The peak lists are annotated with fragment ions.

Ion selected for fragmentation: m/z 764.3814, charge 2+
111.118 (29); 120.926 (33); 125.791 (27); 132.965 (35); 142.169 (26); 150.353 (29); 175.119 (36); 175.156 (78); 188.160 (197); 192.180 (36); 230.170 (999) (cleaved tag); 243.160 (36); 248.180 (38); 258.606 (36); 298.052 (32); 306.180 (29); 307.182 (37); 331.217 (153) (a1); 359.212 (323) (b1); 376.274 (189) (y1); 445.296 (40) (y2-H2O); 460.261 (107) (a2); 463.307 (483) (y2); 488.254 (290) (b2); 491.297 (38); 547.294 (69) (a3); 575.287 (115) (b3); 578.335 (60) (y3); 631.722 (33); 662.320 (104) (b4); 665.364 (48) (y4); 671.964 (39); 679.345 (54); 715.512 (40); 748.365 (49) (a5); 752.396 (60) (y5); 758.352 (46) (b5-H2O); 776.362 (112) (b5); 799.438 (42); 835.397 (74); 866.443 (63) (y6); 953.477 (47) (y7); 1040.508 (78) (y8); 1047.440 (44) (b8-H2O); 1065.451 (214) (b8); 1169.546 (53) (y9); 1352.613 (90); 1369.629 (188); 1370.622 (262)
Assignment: (tmt)-EESSNSSDSK(tmt) - 0.99
Theoretical neutral mass: 1526.7466 Da; Precursor mass error: +1.1 ppm; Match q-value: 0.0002; From protein: Ribosome quality control complex subunit NEMF (NEMF, O60524); Location: 800-809

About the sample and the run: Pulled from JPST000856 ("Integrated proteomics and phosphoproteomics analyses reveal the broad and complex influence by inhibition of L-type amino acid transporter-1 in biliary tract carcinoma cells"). This sample is of Homo sapiens origin. Conditions of this sample: strain: KKU-213; material: biliary tract cancer cells; extract: whole proteome. Digestion protease: trypsin. Note that the instrument was Q Exactive.